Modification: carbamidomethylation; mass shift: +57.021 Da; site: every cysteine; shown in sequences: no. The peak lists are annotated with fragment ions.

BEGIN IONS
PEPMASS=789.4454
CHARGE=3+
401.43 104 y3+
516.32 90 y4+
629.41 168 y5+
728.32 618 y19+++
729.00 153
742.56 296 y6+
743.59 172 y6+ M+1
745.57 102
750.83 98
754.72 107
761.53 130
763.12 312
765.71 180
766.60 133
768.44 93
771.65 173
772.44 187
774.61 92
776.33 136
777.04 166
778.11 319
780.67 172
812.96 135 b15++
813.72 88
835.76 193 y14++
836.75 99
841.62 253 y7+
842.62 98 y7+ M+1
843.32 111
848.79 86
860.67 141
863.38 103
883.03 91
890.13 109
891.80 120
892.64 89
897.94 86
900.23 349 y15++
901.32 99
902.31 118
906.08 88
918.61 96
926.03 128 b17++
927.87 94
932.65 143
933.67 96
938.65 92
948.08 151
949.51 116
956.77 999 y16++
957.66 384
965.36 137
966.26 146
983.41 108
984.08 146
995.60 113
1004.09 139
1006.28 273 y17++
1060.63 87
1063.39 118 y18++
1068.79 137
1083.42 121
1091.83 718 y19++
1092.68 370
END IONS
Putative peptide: ALGNVLEEEAKENKVILDLLR 99%
Mods: none
Chemical formula: C104H180N28O34
Calculated monoisotopic mass: 2365.3217 Da
Backbone bonds with an ion: 11 of 20
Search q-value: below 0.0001

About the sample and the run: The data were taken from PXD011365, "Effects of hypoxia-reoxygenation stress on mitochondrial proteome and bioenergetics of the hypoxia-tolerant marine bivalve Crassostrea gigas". Source organism: Magallana gigas. The enzyme used for digestion was trypsin. Fragment masses are of low resolution, good to about 0.5 m/z.